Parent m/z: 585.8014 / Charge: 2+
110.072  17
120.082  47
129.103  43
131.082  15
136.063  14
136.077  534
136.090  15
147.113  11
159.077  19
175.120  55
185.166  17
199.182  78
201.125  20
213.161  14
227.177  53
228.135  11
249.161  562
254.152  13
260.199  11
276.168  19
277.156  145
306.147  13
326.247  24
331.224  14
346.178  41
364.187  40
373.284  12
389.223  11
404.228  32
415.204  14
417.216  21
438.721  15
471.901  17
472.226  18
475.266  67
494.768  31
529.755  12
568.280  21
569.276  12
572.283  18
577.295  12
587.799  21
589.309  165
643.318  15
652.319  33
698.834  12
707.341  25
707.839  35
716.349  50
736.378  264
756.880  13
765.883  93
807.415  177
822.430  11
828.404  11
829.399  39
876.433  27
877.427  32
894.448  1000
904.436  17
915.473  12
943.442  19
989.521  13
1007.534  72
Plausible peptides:
#1 YLSAFNAQTR (0.99)
Modified residues: none; Chemical formula: C52H79N15O16; Share of listed intensity explained: 79%; Source protein: CRISPR-associated protein TM1802 (DEACI_0127, A0A8S0Y048); Residues: 402-411
Ion assignments:
y8: 894.448
a2: 249.161
imm Y: 136.077
y6: 736.378
y7: 807.415
y5: 589.309
b2: 277.156
y9: 1007.534
y4: 475.266
y1: 175.120
imm F: 120.082
b3-H2O: 346.178
b3: 364.187
y3: 404.228
b8-H2O: 877.427
y8-H2O: 876.433
b4-H2O: 417.216
int. LS: 201.125
y2: 276.168
int. SA: 159.077
y5-NH3: 572.283
int. SA-CO: 131.082
y8-H2O++: 438.721
y9-H2O: 989.521
int. SAF: 306.147
precursor-NH3++: 577.295

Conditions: Material from Acididesulfobacillus acetoxydans was analysed. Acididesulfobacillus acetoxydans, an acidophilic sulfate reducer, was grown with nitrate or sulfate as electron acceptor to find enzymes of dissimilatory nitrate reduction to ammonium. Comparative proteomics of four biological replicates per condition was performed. Digested with trypsin. Precursors were fragmented using HCD; instrument: Orbitrap Exploris 480.